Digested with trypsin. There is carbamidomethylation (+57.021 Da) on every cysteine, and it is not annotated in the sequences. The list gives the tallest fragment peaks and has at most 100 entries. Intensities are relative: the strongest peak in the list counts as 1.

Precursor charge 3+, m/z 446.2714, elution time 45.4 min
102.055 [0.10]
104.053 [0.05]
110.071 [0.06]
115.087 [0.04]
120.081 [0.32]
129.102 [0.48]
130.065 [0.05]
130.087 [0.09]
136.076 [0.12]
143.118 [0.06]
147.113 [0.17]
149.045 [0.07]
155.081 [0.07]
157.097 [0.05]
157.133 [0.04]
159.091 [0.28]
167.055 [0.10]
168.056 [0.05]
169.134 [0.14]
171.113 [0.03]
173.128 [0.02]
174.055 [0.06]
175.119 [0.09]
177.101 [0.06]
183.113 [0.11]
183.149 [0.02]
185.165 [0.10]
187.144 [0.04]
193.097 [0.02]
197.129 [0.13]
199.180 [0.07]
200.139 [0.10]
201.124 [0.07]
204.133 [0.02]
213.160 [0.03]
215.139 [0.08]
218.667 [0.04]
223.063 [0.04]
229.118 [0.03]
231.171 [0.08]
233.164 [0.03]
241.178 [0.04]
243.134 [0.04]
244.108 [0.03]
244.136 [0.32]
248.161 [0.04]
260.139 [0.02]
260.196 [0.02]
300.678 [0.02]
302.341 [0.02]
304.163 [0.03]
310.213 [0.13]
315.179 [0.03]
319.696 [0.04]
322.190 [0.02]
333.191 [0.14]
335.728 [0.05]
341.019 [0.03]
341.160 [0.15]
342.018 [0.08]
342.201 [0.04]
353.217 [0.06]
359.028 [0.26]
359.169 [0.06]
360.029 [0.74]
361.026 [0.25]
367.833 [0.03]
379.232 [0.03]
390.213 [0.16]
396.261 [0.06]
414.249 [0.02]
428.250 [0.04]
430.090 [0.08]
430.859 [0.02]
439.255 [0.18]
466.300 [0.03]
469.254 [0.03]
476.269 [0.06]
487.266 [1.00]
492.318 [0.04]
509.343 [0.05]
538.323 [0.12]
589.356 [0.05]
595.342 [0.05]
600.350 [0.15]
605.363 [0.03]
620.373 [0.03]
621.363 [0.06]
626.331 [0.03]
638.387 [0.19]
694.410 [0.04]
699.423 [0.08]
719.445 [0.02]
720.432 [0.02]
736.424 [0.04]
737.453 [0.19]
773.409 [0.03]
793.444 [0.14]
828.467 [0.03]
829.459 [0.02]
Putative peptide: AKPVLEVLPGWK - 0.99
Formula: C65H105N15O15; Calculated monoisotopic mass: 1335.7915 Da; Mass error: +0.7 ppm; Bond coverage: 9 of 11; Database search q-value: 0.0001; Observed mass: 1335.792 Da; Residues whose order the peaks leave open: A1-K2, P3-V4
Peaks accounted for: [(147.113, "y1"), (333.191, "y2"), (390.213, "y3"), (487.266, "y4"), (244.136, "y4 2+"), (600.350, "y5"), (300.678, "y5 2+"), (699.423, "y6"), (828.467, "y7"), (200.139, "b2"), (396.261, "b4"), (509.343, "b5"), (638.387, "b6"), (319.696, "b6 2+"), (737.453, "b7"), (129.102, "y1-H2O"), (130.087, "y1-NH3"), (315.179, "y2-H2O"), (469.254, "y4-H2O"), (183.113, "b2-NH3"), (379.232, "b4-NH3"), (492.318, "b5-NH3"), (620.373, "b6-H2O"), (621.363, "b6-NH3"), (719.445, "b7-H2O"), (720.432, "b7-NH3"), (310.213, "int. PVL"), (341.160, "int. PGW"), (342.201, "int. VLE"), (439.255, "int. PVLE"), (538.323, "int. PVLEV"), (102.055, "immonium E"), (159.091, "immonium W")]
Probably mixed in: VGFLLDTK, charge 2, m/z 446.76; its peaks: b2 157.097, y2 248.161, b3 304.163, y4 476.269, y5 589.356, y6 736.424, y7 793.444